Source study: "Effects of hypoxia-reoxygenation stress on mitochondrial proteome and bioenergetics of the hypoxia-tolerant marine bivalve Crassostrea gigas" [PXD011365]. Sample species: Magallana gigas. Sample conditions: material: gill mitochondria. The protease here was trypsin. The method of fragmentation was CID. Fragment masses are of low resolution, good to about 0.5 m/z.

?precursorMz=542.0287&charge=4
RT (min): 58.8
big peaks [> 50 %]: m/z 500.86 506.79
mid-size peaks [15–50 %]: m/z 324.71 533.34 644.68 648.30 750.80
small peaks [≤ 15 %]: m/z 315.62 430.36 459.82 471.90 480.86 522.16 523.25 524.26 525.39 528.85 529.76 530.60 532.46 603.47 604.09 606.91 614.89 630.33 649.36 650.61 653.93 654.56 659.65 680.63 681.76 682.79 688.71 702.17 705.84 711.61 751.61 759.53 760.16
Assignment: TDKSTDPNTFNVVEWVGKK
Est. probability: 0.90
Modified residues: none; Calculated monoisotopic mass: 2164.0800 Da; Precursor error: +2.6 ppm; Share of listed intensity explained: 44%; Backbone bonds with an ion: 5 of 18; Precursor neutral mass: 2164.086 Da; Stretches of unproven order: T1-D2, K3-T5, P7-N8, F10-K19
Ions assigned: y13+++ = 506.79, b6 = 648.30, b5 = 533.34, b6++ = 324.71, y13++ = 759.53, b6 M+1 = 649.36, y11++ = 653.93, y17+++ = 650.61, y10++ = 603.47, b9++ = 480.86, b6-H2O = 630.33